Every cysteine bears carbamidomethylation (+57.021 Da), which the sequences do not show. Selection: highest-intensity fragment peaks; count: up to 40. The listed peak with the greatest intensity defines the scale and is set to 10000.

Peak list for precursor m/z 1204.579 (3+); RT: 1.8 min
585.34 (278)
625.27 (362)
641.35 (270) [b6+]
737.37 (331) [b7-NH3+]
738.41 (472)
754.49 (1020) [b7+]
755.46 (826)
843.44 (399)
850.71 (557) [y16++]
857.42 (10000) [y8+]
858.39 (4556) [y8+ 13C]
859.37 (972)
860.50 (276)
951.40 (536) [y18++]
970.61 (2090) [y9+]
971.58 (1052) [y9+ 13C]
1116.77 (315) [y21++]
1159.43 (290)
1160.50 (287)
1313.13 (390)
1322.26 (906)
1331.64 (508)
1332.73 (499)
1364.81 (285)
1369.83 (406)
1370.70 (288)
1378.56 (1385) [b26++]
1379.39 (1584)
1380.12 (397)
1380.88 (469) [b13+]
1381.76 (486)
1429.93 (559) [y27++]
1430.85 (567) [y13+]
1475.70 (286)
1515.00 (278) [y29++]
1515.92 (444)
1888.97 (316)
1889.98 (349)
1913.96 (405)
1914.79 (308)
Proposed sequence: [+42.0106]-EANNLGIPVFAIVDTNSDPDGVDFVIPGNDDAIR (very low)
Observed mass: 3610.715 Da

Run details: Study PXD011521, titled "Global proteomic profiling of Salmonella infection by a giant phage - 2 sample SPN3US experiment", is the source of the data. Proteolysis was carried out with trypsin. Tandem mass spectra were obtained on LTQ Orbitrap Velos. The fragment scans are low resolution (about ±0.5 m/z).